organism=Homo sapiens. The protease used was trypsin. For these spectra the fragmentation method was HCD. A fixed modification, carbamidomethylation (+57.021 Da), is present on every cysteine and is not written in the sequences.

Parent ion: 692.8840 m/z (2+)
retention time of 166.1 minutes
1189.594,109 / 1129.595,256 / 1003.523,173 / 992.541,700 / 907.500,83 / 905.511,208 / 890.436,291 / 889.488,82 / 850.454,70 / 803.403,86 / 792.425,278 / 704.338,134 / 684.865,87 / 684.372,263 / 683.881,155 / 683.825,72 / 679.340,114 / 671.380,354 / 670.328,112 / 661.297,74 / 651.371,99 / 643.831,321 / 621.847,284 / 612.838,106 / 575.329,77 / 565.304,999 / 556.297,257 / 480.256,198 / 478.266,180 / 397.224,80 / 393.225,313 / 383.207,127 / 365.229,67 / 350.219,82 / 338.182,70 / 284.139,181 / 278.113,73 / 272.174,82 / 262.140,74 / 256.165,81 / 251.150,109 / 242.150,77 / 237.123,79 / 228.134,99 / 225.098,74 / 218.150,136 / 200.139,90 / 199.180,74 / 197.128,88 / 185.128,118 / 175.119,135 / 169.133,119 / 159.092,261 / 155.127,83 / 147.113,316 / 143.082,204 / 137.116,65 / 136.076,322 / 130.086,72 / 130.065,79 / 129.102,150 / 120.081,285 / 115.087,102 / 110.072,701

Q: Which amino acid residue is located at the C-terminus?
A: K (lysine).

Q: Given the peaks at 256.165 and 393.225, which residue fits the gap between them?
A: Gap of 137.060 observed, consistent with residue mass 137.059 for histidine (H).

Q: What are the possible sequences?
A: (carb)-VIHSILNSPYAK
Probability correct: 0.99

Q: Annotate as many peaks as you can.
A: 110.072 is Imm-H; 115.087 is a1; 129.102 is y1-H2O; 130.086 is y1-NH3; 136.076 is Imm-Y; 143.082 is b1; 147.113 is y1; 200.139 is y2-H2O; 218.150 is y2; 225.098 is int(HS); 228.134 is int(LN); 251.150 is int(IH); 256.165 is b2; 338.182 is int(IHS); 365.229 is a3; 393.225 is b3; 478.266 is y4; 480.256 is b4; 556.297 is y10-H2O++; 565.304 is y5; 575.329 is b5-H2O; 612.838 is y11-H2O++; 621.847 is y11++; 679.340 is y6; 683.881 is parent-H2O++; 684.372 is parent-NH3++; 792.425 is y7; 889.488 is b8-H2O; 905.511 is y8; 907.500 is b8; 992.541 is y9; 1129.595 is y10

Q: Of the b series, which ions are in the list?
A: b1, b2, b3, b4 and b8.

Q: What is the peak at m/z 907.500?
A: The ion b8 gives the peak at m/z 907.500; it corresponds to the first 8 residues (VIHSILNS), charge 1+.

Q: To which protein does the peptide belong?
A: Tubulin gamma-2 chain (TUBG2, Q9NRH3), residues 73 to 84; it is shared, with other genes numbering 1.